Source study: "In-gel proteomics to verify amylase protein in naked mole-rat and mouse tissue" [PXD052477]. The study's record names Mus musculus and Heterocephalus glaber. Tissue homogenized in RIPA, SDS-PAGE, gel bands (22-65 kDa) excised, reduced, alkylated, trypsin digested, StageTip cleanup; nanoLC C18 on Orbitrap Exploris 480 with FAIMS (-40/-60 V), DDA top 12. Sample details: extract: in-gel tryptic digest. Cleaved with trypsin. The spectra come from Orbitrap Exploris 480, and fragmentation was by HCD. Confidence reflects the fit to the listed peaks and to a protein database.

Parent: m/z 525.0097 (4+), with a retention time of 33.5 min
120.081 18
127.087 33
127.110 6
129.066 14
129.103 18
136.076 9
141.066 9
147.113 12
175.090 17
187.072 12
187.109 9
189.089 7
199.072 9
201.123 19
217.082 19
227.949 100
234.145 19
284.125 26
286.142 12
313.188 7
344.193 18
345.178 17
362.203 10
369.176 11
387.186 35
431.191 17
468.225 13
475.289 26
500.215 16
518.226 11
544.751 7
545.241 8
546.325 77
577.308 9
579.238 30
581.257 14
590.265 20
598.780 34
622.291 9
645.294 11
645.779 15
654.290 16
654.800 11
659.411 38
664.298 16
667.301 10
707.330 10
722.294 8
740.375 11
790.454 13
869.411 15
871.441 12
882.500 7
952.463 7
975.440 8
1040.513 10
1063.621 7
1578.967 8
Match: GRM(ox)SMKEVDEQMLAIQSK
Reliability: 55%
Alternatives: GRMSM(ox)KEVDEQMLAIQSK (confidence 45%)
The peaks do not settle the modification site.
Protein's organism: Mus musculus
What each peak is, assuming the first:
y1-H2O 129.103
y1 147.113
y2 234.145
int AIQ 313.188
y3-H2O 344.193
y3-NH3 345.178
y3 362.203
b8^2 468.225
y4 475.289
y5 546.325
b5 579.238
b10-H2O^2 581.257
b10^2 590.265
b11-H2O^2 645.294
b11-NH3^2 645.779
b11^2 654.290
y6 659.411
b6 707.330
y7 790.454
b8-CH4SO 871.441